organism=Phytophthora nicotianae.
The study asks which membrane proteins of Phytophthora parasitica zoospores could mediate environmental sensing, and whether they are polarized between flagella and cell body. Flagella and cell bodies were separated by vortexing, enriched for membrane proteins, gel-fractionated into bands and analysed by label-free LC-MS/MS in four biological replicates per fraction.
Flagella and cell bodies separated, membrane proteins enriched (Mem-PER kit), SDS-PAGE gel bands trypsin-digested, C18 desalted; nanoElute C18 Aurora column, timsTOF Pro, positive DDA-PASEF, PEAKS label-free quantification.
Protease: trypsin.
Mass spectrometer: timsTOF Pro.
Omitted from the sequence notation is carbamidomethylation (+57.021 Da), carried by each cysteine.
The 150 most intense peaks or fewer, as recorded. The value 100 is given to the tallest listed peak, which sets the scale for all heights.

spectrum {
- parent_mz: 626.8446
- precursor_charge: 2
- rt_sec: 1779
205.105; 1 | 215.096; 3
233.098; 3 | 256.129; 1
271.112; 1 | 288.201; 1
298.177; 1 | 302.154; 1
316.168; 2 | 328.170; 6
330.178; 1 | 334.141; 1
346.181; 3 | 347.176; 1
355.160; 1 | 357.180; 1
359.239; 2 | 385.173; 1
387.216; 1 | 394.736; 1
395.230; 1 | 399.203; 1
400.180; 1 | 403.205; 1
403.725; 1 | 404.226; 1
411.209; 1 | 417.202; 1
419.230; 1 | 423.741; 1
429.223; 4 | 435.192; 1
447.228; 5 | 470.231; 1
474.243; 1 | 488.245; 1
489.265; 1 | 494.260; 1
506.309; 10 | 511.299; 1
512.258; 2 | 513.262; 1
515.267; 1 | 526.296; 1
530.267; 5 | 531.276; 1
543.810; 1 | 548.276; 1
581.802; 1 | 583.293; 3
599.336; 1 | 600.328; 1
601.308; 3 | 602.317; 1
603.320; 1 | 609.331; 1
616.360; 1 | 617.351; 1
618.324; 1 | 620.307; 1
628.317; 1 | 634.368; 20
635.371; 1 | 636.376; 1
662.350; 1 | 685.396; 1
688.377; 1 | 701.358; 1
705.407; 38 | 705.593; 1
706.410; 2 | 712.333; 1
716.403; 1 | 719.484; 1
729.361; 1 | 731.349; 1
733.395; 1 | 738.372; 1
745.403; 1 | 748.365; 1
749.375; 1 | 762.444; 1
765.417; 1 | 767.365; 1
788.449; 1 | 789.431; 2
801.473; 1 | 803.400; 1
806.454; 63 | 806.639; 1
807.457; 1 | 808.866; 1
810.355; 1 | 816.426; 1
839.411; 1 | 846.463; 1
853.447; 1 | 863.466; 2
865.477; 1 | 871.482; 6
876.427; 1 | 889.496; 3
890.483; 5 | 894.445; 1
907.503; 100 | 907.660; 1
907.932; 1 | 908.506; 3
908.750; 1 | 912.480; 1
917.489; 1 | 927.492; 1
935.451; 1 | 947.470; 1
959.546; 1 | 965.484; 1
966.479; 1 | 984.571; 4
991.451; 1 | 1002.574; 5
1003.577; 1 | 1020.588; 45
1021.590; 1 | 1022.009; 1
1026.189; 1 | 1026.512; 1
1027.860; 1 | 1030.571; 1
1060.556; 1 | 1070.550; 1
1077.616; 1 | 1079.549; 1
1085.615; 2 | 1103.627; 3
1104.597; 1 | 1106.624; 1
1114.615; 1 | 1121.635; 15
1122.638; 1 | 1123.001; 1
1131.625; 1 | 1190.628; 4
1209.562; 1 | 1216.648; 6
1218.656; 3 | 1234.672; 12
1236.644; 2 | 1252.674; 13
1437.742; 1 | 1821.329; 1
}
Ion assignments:
  233.098 b2
  288.201 y2
  328.170 b3-H2O
  346.181 b3
  359.239 y3
  419.230 a4
  447.228 b4
  506.309 y4
  530.267 b5-H2O
  548.276 b5
  601.308 b6-H2O
  602.317 b6-H2O M+1
  603.320 b6-H2O M+2
  618.324 p-NH3++
  634.368 y5
  635.371 y5 M+1
  688.377 y6-NH3
  705.407 y6
  706.410 y6 M+1
  729.361 b7-H2O
  788.449 y7-H2O
  789.431 y7-NH3
  806.454 y7
  807.457 y7 M+1
  876.427 b8-H2O
  889.496 y8-H2O
  890.483 y8-NH3
  894.445 b8
  907.503 y8
  908.506 y8 M+1
  947.470 b9-H2O
  965.484 b9
  1002.574 y9-H2O
  1003.577 y9-H2O M+1
  1020.588 y9
  1021.590 y9 M+1
  1060.556 b10-H2O
  1103.627 y10-H2O
  1121.635 y10
  1122.638 y10 M+1
  1252.674 p
Suggested sequence: MTITTAQFALR (confident)
Formula: C55H93N15O16S | Monoisotopic mass: 1251.6645 Da | Matched intensity: 77% | Backbone bonds with an ion: 9 of 10 | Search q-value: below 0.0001 | Order taken from the database: L10-R11